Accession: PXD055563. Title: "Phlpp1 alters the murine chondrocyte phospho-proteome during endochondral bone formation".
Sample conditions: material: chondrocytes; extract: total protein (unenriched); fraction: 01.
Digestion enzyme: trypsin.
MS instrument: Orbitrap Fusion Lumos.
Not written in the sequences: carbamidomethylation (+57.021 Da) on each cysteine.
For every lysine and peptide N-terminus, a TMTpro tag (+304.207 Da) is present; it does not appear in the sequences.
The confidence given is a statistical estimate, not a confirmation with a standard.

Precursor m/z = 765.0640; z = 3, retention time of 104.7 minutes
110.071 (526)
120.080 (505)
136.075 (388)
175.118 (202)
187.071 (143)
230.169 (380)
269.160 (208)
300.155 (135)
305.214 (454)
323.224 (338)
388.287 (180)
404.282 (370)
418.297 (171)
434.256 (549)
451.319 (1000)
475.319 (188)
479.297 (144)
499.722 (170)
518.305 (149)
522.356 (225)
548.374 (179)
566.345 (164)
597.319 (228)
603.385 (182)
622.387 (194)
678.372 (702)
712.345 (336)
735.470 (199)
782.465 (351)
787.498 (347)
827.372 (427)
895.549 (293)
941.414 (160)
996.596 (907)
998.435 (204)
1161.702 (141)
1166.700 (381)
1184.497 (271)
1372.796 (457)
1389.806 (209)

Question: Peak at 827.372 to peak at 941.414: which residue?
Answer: Taking the difference yields 114.042, in agreement with asparagine (N), residue mass 114.043.

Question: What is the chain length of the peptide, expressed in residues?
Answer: It contains 17 residues.

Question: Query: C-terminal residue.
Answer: The residue is leucine or isoleucine (L/I).

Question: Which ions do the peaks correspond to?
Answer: 269.160 y2, 479.297 y4, 782.465 y6, 895.549 y7, 996.596 y8, 1166.700 y10, 434.256 b1, 597.319 b2, 712.345 b3, 827.372 b4, 941.414 b5, 998.435 b6, 1184.497 b8, 187.071 internal-GE, 300.155 internal-EGI, 518.305 internal-TIFR, 110.071 immonium H, 120.080 immonium F, 136.075 immonium Y, 305.214 tag ion

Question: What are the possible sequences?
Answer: EYDDNGEGITIFRPLHL
Estimated confidence: 99%

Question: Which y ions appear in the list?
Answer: y2, y4, y6, y7, y8 and y10.

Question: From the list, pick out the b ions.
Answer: b1, b2, b3, b4, b5, b6 and b8.

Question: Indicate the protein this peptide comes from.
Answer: Protein disulfide-isomerase A3 (Pdia3, P27773), residues 195 to 211.

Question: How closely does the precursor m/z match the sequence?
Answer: Error in ppm: -0.4 (calculated m/z 765.0643).